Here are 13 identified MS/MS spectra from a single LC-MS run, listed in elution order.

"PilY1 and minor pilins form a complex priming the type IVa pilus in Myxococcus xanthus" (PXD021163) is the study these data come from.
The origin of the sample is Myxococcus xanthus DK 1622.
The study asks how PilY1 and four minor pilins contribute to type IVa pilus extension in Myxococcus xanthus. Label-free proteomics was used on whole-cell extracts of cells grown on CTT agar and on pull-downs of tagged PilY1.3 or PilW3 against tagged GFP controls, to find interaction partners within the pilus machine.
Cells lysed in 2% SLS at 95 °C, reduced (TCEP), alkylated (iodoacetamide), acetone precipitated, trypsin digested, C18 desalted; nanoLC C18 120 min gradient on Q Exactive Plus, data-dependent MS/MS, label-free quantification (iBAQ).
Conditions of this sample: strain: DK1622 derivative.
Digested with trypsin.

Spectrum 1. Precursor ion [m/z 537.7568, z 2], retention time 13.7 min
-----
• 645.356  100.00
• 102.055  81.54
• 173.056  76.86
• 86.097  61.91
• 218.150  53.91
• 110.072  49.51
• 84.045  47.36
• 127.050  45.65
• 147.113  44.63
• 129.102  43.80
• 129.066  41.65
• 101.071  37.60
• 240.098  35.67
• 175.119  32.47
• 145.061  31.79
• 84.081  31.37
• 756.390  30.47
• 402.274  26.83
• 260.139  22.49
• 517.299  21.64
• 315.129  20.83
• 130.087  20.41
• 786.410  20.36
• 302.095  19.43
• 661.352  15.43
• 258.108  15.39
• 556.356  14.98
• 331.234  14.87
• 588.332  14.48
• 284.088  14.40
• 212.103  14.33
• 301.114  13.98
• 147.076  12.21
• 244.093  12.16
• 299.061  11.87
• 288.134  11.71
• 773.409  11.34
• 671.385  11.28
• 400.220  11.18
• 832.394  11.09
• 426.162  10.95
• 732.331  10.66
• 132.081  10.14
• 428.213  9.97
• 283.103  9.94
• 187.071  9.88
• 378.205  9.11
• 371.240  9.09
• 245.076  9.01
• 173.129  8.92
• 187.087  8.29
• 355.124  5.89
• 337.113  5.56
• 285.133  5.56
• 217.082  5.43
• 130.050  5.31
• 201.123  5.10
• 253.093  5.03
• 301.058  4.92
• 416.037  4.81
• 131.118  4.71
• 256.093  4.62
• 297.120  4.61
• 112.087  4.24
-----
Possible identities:
1. GDEQGADALAK, firm
Chemical formula: C43H71N13O19; Calculated monoisotopic mass: 1073.4989 Da; Bonds covered: 9 of 10; Order taken from the database: G1-D2
Peak assignments: 84.045 (imm(E-H2O)) | 84.081 (imm(K-NH3)) | 86.097 (imm(L/I)) | 101.071 (imm(Q)) | 102.055 (imm(E)) | 129.066 (internal GA) | 129.102 (y1-H2O) | 130.087 (y1-NH3) | 145.061 (a2) | 147.113 (y1) | 173.056 (b2) | 187.071 (internal AD) | 201.123 (y2-NH3) | 217.082 (internal DE-CO) | 218.150 (y2) | 240.098 (internal EQ-H2O) | 244.093 (internal GAD) | 245.076 (internal DE) | 258.108 (internal EQ) | 284.088 (b3-H2O) | 297.120 (internal EQG-H2O) | 302.095 (b3) | 315.129 (internal EQG) | 331.234 (y3) | 378.205 (y8-H2O++) | 402.274 (y4) | 517.299 (y5) | 588.332 (y6) | 645.356 (y7) | 756.390 (y8-NH3) | 773.409 (y8)

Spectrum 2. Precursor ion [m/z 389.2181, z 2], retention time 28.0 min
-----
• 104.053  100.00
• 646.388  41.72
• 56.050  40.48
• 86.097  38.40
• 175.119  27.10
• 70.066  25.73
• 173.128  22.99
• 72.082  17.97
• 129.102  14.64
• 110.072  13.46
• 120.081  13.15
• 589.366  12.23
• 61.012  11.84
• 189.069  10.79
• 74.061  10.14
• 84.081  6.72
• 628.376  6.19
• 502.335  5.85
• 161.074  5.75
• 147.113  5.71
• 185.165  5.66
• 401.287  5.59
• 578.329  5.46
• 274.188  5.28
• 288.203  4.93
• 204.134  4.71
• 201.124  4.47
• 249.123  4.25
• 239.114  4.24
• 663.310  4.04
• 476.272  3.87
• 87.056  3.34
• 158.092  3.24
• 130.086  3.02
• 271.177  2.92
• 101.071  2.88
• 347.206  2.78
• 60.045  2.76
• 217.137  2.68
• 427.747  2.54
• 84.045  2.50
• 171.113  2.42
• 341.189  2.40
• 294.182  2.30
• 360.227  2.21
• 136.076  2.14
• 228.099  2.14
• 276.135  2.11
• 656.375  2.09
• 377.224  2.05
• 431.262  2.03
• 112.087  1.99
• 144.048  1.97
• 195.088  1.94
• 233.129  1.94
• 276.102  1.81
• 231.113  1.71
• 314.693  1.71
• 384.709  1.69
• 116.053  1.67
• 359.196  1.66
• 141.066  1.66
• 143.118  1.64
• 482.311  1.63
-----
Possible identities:
1. MGSTLLR, firm
Chemical formula: C32H60N10O10S; Calculated monoisotopic mass: 776.4215 Da; Bonds covered: 6 of 6; Order taken from the database: none
Peak assignments: 60.045 (imm(S)) | 74.061 (imm(T)) | 86.097 (imm(L/I)) | 104.053 (imm(M)) | 112.087 (imm(R-NH3)) | 158.092 (y1-NH3) | 161.074 (a2) | 175.119 (y1) | 189.069 (b2) | 271.177 (y2-NH3) | 276.102 (b3) | 288.203 (y2) | 314.693 (y6-H2O++) | 401.287 (y3) | 502.335 (y4) | 589.366 (y5) | 628.376 (y6-H2O) | 646.388 (y6)

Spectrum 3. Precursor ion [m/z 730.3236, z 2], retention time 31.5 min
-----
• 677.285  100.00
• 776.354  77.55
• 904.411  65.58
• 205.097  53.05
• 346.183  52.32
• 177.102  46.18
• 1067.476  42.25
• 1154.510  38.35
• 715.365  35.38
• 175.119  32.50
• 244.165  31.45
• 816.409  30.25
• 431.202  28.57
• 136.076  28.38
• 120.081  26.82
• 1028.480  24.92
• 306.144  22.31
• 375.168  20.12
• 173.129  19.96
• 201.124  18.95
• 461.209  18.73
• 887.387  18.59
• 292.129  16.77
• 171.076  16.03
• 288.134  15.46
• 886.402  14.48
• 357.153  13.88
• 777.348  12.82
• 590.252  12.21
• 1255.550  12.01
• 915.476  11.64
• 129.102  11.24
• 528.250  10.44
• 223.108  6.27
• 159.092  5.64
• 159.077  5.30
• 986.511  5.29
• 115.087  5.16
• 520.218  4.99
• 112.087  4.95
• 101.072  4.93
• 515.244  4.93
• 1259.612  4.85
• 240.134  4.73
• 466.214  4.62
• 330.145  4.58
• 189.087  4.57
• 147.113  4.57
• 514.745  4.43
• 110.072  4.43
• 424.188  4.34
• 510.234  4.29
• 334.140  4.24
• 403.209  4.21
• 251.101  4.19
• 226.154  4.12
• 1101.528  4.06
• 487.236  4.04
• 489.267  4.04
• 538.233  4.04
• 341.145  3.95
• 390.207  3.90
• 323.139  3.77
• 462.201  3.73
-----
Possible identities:
1. GFTSYQVSEDGNR, firm
Chemical formula: C61H90N18O24; Calculated monoisotopic mass: 1458.6375 Da; Bonds covered: 10 of 12; Order taken from the database: G1-F2, G11-N12
Peak assignments: 101.072 (imm(Q)) | 112.087 (imm(R-NH3)) | 120.081 (imm(F)) | 136.076 (imm(Y)) | 171.076 (internal TS-H2O) | 175.119 (y1) | 177.102 (a2) | 189.087 (internal TS) | 205.097 (b2) | 223.108 (internal SY-CO) | 251.101 (internal SY) | 288.134 (b3-H2O) | 292.129 (internal YQ) | 306.144 (b3) | 330.145 (y6-H2O++) | 346.183 (y3) | 375.168 (b4-H2O) | 461.209 (y4) | 538.233 (b5-H2O) | 590.252 (y5) | 677.285 (y6) | 776.354 (y7) | 886.402 (y8-H2O) | 887.387 (y8-NH3) | 904.411 (y8) | 1067.476 (y9) | 1154.510 (y10) | 1255.550 (y11)

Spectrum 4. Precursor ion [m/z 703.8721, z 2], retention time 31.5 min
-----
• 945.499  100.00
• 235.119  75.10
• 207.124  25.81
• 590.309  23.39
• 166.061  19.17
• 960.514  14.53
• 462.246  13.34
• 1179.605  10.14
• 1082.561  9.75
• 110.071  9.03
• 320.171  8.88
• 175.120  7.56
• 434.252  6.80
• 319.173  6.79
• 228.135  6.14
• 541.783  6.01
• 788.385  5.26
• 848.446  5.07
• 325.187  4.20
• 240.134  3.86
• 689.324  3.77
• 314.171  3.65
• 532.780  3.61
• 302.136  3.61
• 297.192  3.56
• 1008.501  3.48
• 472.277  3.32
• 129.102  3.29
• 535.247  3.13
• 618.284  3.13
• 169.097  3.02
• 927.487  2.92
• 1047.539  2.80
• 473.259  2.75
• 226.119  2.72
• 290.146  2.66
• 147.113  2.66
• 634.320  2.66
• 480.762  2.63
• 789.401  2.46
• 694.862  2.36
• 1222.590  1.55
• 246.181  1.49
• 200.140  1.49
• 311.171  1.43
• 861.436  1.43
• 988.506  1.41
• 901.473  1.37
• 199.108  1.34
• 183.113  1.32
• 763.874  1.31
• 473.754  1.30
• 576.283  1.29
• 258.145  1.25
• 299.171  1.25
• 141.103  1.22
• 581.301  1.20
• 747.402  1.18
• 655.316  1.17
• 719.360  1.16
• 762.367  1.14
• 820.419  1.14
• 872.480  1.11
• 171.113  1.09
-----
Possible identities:
1. AGVPHPTLVSESGR, firm
Chemical formula: C60H99N19O20; Calculated monoisotopic mass: 1405.7314 Da; Bonds covered: 9 of 13; Order taken from the database: A1-V3, S10-E11, S12-G13
Peak assignments: 110.071 (imm(H)) | 171.113 (internal PT-CO) | 175.120 (y1) | 199.108 (internal PT) | 200.140 (a3) | 207.124 (internal PH-CO) | 228.135 (b3) | 235.119 (internal PH) | 297.192 (a4) | 319.173 (y3) | 325.187 (b4) | 434.252 (a5) | 462.246 (b5) | 473.259 (y9++) | 532.780 (y10-H2O++) | 535.247 (y5) | 541.783 (y10++) | 581.301 (y11-H2O++) | 590.309 (y11++) | 634.320 (y6) | 694.862 (parent-H2O++) | 747.402 (y7) | 848.446 (y8) | 927.487 (y9-H2O) | 945.499 (y9) | 1082.561 (y10) | 1179.605 (y11)

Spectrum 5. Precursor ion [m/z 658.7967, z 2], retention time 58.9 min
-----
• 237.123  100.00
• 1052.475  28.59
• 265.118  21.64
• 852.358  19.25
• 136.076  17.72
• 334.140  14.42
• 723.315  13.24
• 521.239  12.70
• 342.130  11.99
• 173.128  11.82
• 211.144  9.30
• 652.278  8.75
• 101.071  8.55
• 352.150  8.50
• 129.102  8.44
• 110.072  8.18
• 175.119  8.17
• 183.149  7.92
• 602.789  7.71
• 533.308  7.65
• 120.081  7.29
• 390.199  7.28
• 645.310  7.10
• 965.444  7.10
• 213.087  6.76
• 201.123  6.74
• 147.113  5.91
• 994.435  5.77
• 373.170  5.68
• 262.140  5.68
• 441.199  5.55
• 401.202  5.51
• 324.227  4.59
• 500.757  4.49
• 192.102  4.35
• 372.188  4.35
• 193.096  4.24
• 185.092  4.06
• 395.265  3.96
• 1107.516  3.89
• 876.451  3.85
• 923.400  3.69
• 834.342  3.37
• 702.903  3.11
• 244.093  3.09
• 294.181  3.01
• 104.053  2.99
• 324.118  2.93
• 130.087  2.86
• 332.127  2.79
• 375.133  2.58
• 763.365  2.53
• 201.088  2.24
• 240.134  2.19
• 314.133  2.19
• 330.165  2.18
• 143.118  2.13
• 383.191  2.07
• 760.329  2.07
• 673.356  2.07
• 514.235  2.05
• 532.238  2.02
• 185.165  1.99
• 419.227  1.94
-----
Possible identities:
1. TYSIEAMMQDK, firm
Chemical formula: C55H89N13O20S2; Calculated monoisotopic mass: 1315.5788 Da; Bonds covered: 9 of 10; Order taken from the database: T1-Y2
Peak assignments: 101.071 (imm(Q)) | 104.053 (imm(M)) | 129.102 (y1-H2O) | 130.087 (y1-NH3) | 136.076 (imm(Y)) | 147.113 (y1) | 173.128 (internal SI-CO) | 201.088 (internal EA) | 201.123 (internal SI) | 237.123 (a2) | 244.093 (internal QD) | 262.140 (y2) | 265.118 (b2) | 330.165 (internal SIE) | 332.127 (internal EAM) | 334.140 (b3-H2O) | 352.150 (b3) | 372.188 (y3-H2O) | 373.170 (y3-NH3) | 375.133 (internal MQD) | 390.199 (y3) | 401.202 (internal SIEA) | 521.239 (y4) | 652.278 (y5) | 723.315 (y6) | 834.342 (y7-H2O) | 852.358 (y7) | 965.444 (y8) | 1052.475 (y9)

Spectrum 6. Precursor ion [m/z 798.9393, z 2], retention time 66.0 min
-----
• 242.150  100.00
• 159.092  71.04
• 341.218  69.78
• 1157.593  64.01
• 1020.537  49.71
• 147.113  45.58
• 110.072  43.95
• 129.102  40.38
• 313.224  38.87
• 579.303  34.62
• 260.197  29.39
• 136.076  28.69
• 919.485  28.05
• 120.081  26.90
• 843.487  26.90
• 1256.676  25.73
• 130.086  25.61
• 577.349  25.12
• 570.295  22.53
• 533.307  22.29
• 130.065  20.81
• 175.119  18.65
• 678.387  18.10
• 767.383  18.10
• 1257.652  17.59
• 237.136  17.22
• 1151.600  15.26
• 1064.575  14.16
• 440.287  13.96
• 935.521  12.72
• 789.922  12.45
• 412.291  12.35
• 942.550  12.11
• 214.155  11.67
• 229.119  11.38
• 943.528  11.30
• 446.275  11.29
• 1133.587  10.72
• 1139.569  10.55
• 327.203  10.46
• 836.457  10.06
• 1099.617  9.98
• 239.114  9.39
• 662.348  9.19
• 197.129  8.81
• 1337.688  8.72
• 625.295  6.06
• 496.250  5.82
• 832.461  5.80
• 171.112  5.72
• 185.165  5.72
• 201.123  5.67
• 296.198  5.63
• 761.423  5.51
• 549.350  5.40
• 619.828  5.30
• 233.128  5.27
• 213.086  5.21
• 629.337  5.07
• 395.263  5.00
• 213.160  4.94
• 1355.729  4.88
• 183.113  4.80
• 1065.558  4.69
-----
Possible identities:
1. AGIVVHTSAVESWLK, firm
Chemical formula: C73H117N19O21; Calculated monoisotopic mass: 1595.8671 Da; Bonds covered: 12 of 14; Order taken from the database: A1-I3
Peak assignments: 110.072 (imm(H)) | 129.102 (y1-H2O) | 130.086 (y1-NH3) | 147.113 (y1) | 159.092 (imm(W)) | 171.112 (internal GI) | 185.165 (internal IV-CO) | 201.123 (internal VE-CO) | 213.160 (internal IV) | 214.155 (a3) | 229.119 (internal VE) | 237.136 (internal VH) | 239.114 (internal HT) | 242.150 (b3) | 260.197 (y2) | 313.224 (a4) | 341.218 (b4) | 412.291 (a5) | 440.287 (b5) | 446.275 (y3) | 533.307 (y4) | 549.350 (a6) | 570.295 (y10-H2O++) | 577.349 (b6) | 579.303 (y10++) | 619.828 (y11-H2O++) | 662.348 (y5) | 678.387 (b7) | 761.423 (y6) | 789.922 (parent-H2O++) | 832.461 (y7) | 836.457 (b9) | 919.485 (y8) | 935.521 (b10) | 1020.537 (y9) | 1064.575 (b11) | 1133.587 (b12-H2O) | 1139.569 (y10-H2O) | 1151.600 (b12) | 1157.593 (y10) | 1256.676 (y11) | 1337.688 (b13) | 1355.729 (y12)

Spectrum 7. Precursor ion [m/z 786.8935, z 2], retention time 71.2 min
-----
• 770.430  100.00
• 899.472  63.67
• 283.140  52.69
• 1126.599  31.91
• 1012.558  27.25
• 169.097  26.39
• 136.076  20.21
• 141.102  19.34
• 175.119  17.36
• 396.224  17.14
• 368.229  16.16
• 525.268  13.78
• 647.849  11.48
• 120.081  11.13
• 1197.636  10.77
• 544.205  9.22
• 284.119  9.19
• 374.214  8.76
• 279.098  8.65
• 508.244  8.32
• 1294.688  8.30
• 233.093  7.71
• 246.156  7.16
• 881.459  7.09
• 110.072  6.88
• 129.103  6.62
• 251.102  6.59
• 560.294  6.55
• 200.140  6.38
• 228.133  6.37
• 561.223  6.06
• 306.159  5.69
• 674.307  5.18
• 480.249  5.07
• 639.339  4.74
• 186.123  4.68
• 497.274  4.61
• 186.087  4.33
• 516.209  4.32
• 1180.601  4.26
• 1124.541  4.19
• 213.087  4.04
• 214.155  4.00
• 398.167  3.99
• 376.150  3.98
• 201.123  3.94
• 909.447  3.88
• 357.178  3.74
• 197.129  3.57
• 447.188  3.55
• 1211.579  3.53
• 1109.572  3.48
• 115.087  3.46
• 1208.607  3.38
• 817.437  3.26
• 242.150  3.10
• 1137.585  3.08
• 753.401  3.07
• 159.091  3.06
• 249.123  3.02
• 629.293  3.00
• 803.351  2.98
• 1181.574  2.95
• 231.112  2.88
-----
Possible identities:
1. YDPANIEPLWQAR, firm
Chemical formula: C72H105N19O21; Calculated monoisotopic mass: 1571.7732 Da; Bonds covered: 10 of 12; Order taken from the database: Y1-D2, P8-L9
Peak assignments: 136.076 (imm(Y)) | 141.102 (internal PA-CO) | 159.091 (imm(W)) | 169.097 (internal PA) | 175.119 (y1) | 186.087 (internal AN) | 200.140 (internal NI-CO) | 213.087 (internal DP) | 228.133 (internal NI) | 246.156 (y2) | 251.102 (a2) | 279.098 (b2) | 283.140 (internal PAN) | 357.178 (internal NIE) | 374.214 (y3) | 376.150 (b3) | 396.224 (internal PANI) | 398.167 (internal DPAN) | 447.188 (b4) | 525.268 (internal PANIE) | 544.205 (b5-NH3) | 560.294 (y4) | 639.339 (y11-NH3++) | 647.849 (y11++) | 674.307 (b6) | 753.401 (y6-NH3) | 770.430 (y6) | 803.351 (b7) | 881.459 (y7-H2O) | 899.472 (y7) | 1012.558 (y8) | 1109.572 (y9-NH3) | 1126.599 (y9) | 1180.601 (y10-NH3) | 1197.636 (y10) | 1294.688 (y11)

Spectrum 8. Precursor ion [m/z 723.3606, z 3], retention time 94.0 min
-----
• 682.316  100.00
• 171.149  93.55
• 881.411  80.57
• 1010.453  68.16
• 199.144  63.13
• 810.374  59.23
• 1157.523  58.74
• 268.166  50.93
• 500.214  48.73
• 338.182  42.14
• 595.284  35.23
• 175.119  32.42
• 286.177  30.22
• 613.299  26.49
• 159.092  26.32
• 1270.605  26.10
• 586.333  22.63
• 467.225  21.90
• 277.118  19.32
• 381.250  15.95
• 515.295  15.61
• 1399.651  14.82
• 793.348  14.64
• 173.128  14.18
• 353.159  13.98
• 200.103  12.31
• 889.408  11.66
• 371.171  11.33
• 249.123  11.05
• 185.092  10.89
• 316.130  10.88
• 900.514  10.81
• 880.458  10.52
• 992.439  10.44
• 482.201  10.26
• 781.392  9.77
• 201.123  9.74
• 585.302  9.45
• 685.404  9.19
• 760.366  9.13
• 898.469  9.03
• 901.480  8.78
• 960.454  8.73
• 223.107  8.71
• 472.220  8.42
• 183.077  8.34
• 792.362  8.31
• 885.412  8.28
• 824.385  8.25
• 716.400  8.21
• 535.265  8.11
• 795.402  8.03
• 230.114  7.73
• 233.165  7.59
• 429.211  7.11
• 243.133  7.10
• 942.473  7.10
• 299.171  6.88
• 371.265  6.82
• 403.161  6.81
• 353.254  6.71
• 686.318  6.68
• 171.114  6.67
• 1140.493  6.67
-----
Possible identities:
1. VVSLPSWELFEAQSQEYR, firm
Chemical formula: C99H146N24O31; Calculated monoisotopic mass: 2167.0586 Da; Bonds covered: 14 of 17; Order taken from the database: P5-W7
Peak assignments: 159.092 (imm(W)) | 171.149 (a2) | 173.128 (internal SL-CO) | 175.119 (y1) | 185.092 (internal PS) | 199.144 (b2) | 200.103 (internal AQ) | 201.123 (internal SL) | 243.133 (internal EL) | 249.123 (internal FE-CO) | 268.166 (b3-H2O) | 277.118 (internal FE) | 286.177 (b3) | 316.130 (internal WE) | 338.182 (y2) | 353.159 (internal PSW-H2O) | 371.171 (internal PSW) | 381.250 (b4-H2O) | 403.161 (internal SWE) | 429.211 (internal WEL) | 467.225 (y3) | 500.214 (internal PSWE) | 595.284 (y4) | 613.299 (internal PSWEL) | 682.316 (y5) | 760.366 (internal PSWELF) | 792.362 (y6-H2O) | 793.348 (y6-NH3) | 810.374 (y6) | 880.458 (b8-H2O) | 881.411 (y7) | 885.412 (y14++) | 898.469 (b8) | 992.439 (y8-H2O) | 1010.453 (y8) | 1140.493 (y9-NH3) | 1157.523 (y9) | 1270.605 (y10) | 1399.651 (y11)

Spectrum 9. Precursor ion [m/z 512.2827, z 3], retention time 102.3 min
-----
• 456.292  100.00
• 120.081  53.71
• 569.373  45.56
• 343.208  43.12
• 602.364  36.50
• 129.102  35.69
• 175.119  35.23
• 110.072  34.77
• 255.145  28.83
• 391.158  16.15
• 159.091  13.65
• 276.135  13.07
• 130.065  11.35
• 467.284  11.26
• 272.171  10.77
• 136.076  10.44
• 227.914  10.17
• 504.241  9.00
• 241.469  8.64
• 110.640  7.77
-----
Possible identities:
1. FQDIFTDVLLAPR, firm
Chemical formula: C72H111N17O20; Calculated monoisotopic mass: 1533.8191 Da; Bonds covered: 8 of 12; Order taken from the database: F1-Q2, F5-V8
Peak assignments: 120.081 (imm(F)) | 175.119 (y1) | 255.145 (y2-NH3) | 272.171 (y2) | 276.135 (b2) | 343.208 (y3) | 391.158 (b3) | 456.292 (y4) | 504.241 (b4) | 569.373 (y5)

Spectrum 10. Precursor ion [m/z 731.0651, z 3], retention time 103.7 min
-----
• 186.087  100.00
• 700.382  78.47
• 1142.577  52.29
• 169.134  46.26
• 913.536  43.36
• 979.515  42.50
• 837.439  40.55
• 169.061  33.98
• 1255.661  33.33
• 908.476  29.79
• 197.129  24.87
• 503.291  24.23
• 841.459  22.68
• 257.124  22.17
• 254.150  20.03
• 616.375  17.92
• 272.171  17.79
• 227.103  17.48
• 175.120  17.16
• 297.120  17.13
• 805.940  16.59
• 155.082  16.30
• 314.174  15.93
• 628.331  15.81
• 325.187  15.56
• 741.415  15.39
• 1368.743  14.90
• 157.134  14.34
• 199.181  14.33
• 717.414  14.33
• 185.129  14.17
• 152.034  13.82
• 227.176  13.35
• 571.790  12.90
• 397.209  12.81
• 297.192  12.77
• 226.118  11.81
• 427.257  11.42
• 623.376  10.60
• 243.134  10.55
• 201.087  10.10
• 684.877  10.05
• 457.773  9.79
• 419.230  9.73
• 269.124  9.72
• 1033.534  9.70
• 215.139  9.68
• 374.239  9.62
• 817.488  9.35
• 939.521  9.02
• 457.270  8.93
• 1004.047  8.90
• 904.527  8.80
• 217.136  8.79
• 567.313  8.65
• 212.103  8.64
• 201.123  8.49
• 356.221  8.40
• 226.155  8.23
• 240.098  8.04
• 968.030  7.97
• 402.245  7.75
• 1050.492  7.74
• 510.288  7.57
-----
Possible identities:
1. GQAGPVAELLLYAAHPTMVPR, firm
Chemical formula: C99H159N27O27S; Calculated monoisotopic mass: 2190.1619 Da; Bonds covered: 15 of 20; Order taken from the database: G1-Q2, P5-V6, P16-V19
Peak assignments: 155.082 (internal GP) | 169.061 (b2-NH3) | 169.134 (internal PV-CO) | 175.120 (y1) | 186.087 (b2) | 197.129 (internal PV) | 201.087 (internal AE) | 226.118 (internal AGP) | 240.098 (b3-NH3) | 243.134 (y4-NH3++) | 254.150 (internal GPV) | 257.124 (b3) | 272.171 (y2) | 297.120 (b4-NH3) | 325.187 (internal AGPV) | 356.221 (internal ELL) | 397.209 (internal PVAE) | 419.230 (internal LYAA) | 427.257 (internal AELL) | 510.288 (internal PVAEL) | 571.790 (y10++) | 623.376 (internal PVAELL) | 628.331 (y11++) | 684.877 (y12++) | 700.382 (y6) | 741.415 (y13++) | 805.940 (y14++) | 837.439 (y7) | 841.459 (y15++) | 908.476 (y8) | 939.521 (y17++) | 968.030 (y18++) | 979.515 (y9) | 1142.577 (y10) | 1255.661 (y11) | 1368.743 (y12)
Likely co-fragmented peptide: LIMQYASENLIPVTLELGGK [z=3] - 227.176 (b2) | 374.239 (y4) | 717.414 (y7) | 913.536 (y9) | 1050.492 (b9)

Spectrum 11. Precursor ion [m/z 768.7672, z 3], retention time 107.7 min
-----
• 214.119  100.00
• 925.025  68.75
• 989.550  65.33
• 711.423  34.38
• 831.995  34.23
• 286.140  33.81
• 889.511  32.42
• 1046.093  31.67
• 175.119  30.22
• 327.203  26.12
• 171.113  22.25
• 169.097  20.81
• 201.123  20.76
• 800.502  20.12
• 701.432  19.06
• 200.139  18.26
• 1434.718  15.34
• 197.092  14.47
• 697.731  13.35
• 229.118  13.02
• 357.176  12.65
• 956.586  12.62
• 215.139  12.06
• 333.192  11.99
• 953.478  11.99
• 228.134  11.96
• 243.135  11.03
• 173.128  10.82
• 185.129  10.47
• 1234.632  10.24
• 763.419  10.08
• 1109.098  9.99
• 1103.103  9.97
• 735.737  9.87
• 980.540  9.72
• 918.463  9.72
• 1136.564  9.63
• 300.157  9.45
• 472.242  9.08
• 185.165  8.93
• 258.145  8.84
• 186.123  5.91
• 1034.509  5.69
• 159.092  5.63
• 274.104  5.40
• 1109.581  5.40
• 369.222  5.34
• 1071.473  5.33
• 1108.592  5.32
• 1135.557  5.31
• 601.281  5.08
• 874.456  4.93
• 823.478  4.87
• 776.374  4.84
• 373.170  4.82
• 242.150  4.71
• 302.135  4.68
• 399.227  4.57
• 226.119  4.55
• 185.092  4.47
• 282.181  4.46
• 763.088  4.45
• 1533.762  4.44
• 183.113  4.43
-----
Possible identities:
1. VNLEADQIGKYVARLFALQR, good
Chemical formula: C104H170N30O29; Calculated monoisotopic mass: 2303.2750 Da; Bonds covered: 8 of 19; Order taken from the database: Q7-I8, G9-Q19
Peak assignments: 171.113 (internal IG) | 175.119 (y1) | 185.129 (internal AL) | 186.123 (a2) | 197.092 (b2-NH3) | 200.139 (internal NL-CO) | 214.119 (b2) | 215.139 (internal LE-CO) | 228.134 (internal NL) | 242.150 (internal QI) | 243.135 (internal LE) | 327.203 (b3) | 357.176 (internal NLE) | 697.731 (y18+++) | 711.423 (y12++) | 763.088 (parent-NH3+++) | 763.419 (parent-NH3+++ isotope) | 823.478 (y14-NH3++) | 831.995 (y14++) | 889.511 (y15++) | 925.025 (y16++) | 980.540 (y17-H2O++) | 989.550 (y17++) | 1046.093 (y18++) | 1103.103 (y19++)

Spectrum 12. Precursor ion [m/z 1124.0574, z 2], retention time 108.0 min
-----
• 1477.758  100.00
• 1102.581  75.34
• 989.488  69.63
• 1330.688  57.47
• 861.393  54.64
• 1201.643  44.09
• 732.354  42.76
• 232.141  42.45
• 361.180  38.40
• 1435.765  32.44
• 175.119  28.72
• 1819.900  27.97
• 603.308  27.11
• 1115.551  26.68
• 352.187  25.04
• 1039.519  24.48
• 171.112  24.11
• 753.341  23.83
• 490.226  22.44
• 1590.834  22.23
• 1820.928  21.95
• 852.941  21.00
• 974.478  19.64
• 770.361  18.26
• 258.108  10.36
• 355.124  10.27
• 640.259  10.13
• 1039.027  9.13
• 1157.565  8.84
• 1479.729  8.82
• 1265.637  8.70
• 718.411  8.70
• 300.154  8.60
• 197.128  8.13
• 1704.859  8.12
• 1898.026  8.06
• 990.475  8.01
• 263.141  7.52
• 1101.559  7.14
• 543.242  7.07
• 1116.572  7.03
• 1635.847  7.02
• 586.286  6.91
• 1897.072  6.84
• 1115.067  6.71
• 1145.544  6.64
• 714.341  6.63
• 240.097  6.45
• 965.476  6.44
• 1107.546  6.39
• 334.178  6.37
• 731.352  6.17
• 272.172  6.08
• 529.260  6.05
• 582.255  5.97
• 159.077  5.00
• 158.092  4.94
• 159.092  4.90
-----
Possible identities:
1. GIEQDNLFEVLKEELEEGR, firm
Chemical formula: C97H155N25O36; Calculated monoisotopic mass: 2246.1067 Da; Bonds covered: 17 of 18; Order taken from the database: G1-I2
Peak assignments: 158.092 (y1-NH3) | 171.112 (b2) | 175.119 (y1) | 232.141 (y2) | 240.097 (internal EQ-H2O) | 258.108 (internal EQ) | 300.154 (b3) | 361.180 (y3) | 490.226 (y4) | 543.242 (b5) | 586.286 (y5-NH3) | 603.308 (y5) | 640.259 (b6-NH3) | 714.341 (y6-H2O) | 732.354 (y6) | 753.341 (b7-NH3) | 770.361 (b7) | 852.941 (y14++) | 861.393 (y7) | 965.476 (y16-H2O++) | 974.478 (y16++) | 989.488 (y8) | 1102.581 (y9) | 1115.067 (parent-H2O++) | 1115.551 (parent-NH3++) | 1145.544 (b10) | 1201.643 (y10) | 1330.688 (y11) | 1477.758 (y12) | 1590.834 (y13) | 1704.859 (y14) | 1819.900 (y15)

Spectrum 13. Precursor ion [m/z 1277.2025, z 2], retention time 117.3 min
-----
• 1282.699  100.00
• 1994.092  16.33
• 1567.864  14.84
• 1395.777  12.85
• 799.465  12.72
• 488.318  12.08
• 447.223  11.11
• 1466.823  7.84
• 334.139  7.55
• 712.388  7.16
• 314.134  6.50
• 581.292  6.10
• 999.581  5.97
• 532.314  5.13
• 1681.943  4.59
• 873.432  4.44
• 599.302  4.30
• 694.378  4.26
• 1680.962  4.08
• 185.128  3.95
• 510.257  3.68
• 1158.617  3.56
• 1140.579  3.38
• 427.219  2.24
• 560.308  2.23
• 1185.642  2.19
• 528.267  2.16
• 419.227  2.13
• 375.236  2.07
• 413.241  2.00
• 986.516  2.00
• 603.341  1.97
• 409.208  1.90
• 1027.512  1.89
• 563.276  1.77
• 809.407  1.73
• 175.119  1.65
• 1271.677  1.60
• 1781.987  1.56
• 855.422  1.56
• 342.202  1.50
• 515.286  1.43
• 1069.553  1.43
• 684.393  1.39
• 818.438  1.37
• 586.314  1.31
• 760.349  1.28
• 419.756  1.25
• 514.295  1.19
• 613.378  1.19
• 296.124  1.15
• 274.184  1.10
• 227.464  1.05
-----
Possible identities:
1. IAFDLPDTLTAIPGESLPVDITVR, good
Chemical formula: C116H189N27O37; Calculated monoisotopic mass: 2552.3738 Da; Bonds covered: 17 of 23; Order taken from the database: I1-A2, F3-D4, P6-D7, G14-E15, S16-L17, P18-V19
Peak assignments: 175.119 (y1) | 185.128 (b2) | 274.184 (y2) | 296.124 (internal PDT-H2O) | 314.134 (internal PDT) | 334.139 (internal AFD) | 375.236 (y3) | 419.227 (a4) | 427.219 (internal LPDT) | 447.223 (b4) | 488.318 (y4) | 528.267 (internal PDTLT) | 532.314 (a5) | 560.308 (b5) | 581.292 (internal PGESLP) | 586.314 (y5-NH3) | 599.302 (internal PDTLTA) | 603.341 (y5) | 684.393 (y6-H2O) | 799.465 (y7) | 855.422 (b8-H2O) | 873.432 (b8) | 986.516 (b9) | 999.581 (y9) | 1069.553 (b10-H2O) | 1140.579 (b11-H2O) | 1158.617 (b11) | 1185.642 (y11) | 1271.677 (b12) | 1282.699 (y12) | 1395.777 (y13) | 1466.823 (y14) | 1567.864 (y15) | 1680.962 (y16) | 1781.987 (y17) | 1994.092 (y19)